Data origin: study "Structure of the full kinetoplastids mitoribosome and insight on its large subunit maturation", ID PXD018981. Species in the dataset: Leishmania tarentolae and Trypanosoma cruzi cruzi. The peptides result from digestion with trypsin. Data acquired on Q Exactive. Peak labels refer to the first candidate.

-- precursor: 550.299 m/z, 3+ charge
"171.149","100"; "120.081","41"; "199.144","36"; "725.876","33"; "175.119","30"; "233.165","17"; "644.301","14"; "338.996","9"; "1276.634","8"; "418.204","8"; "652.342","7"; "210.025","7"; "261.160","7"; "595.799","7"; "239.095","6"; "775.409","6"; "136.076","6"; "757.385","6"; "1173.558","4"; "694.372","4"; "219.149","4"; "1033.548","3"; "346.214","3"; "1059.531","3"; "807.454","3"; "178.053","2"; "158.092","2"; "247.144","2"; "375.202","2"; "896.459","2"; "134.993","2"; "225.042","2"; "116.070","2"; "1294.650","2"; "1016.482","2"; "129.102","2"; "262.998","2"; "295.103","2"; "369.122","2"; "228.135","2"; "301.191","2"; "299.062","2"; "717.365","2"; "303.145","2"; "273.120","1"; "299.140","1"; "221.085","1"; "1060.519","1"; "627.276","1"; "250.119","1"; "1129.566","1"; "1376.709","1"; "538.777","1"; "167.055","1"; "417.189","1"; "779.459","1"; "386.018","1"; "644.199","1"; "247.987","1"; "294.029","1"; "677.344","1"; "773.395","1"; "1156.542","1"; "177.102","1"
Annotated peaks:
y1: 175.119
y3: 418.204
y5: 644.301
y6: 757.385
y8++: 538.777
y9++: 595.799
y10++: 652.342
y11++: 725.876
y12++: 775.409
b2: 199.144
b3: 346.214
y1-NH3: 158.092
y2-NH3: 273.120
y5-NH3: 627.276
y7-NH3: 896.459
y8-NH3: 1059.531
y9-NH3: 1173.558
y11-NH3++: 717.365
a2: 171.149
int VF-CO: 219.149
int LN: 228.135
int FL-CO: 233.165
int VF: 247.144
int FL: 261.160
int FLN: 375.202
F immonium: 120.081
Y immonium: 136.076
Potential peptides:
1. VVFLNYRLPEQDR | confident, 99%
PTMs: none
Molecular formula: C75H117N21O21
Explained intensity: 81%
Species: Leishmania tarentolae
Stretches of unproven order: Y6-R7, P9-E10, Q11-D12